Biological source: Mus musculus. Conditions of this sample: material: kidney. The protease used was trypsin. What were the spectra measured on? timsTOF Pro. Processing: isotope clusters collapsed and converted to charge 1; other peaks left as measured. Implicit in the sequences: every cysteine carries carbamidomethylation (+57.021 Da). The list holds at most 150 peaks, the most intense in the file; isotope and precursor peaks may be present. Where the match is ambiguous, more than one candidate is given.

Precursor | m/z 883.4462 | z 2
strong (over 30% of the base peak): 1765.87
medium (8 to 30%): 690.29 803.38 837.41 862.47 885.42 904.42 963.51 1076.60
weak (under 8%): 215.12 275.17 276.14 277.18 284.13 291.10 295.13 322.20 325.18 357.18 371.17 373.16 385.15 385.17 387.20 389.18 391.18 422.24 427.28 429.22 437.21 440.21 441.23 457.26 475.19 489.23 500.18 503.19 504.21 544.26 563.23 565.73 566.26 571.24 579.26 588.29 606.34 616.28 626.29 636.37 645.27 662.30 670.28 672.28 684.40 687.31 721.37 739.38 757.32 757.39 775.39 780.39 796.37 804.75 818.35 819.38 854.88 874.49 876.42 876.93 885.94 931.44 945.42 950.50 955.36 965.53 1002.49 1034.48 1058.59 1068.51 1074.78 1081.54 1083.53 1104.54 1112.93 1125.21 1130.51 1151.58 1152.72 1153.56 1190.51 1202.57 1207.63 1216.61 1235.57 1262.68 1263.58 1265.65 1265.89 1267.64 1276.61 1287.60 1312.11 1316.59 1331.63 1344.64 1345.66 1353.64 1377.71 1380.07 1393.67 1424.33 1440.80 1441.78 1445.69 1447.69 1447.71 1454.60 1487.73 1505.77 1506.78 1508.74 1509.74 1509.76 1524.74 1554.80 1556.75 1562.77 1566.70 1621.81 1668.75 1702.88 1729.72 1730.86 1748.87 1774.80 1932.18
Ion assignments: y2 +QK = 275.17; y3 +F = 422.24; y4 +K(hib) = 636.37; y6 +PE = 862.47; y7 +T = 963.51; y8 +I = 1076.60; y9 +W = 1262.68; y10 +D = 1377.71; y11 +Q = 1505.77; b3 +M(ox)LQ = 389.18; b4 +D = 504.21; b5 +W = 690.29; b6 +I = 803.38; b7 +T = 904.42; b9 +PE = 1130.51; b10 +K(hib) = 1344.64; y8-H2O = 1058.59; b5-CH4SO = 626.29; b5-H2O = 672.28; b6-CH4SO = 739.38; a5 = 662.30; precursor = 1765.87; internal PEK(hib) = 441.23; y11 13C = 1506.78
Assignment: M(ox)LQDWITPEK(hib)FQK [0.85]; or anything else [0.15]
Mods: oxidation on M1 and hydroxyisobutyrylation on K10
Monoisotopic mass: 1764.8757 Da
Mass error: +1.2 ppm
Explained intensity: 63%
Backbone bonds with an ion: 9 of 12
Source protein: Glutamyl aminopeptidase (Enpep, P16406)
Location: 480-492
Organism: Mus musculus
Observed mass: 1764.878 Da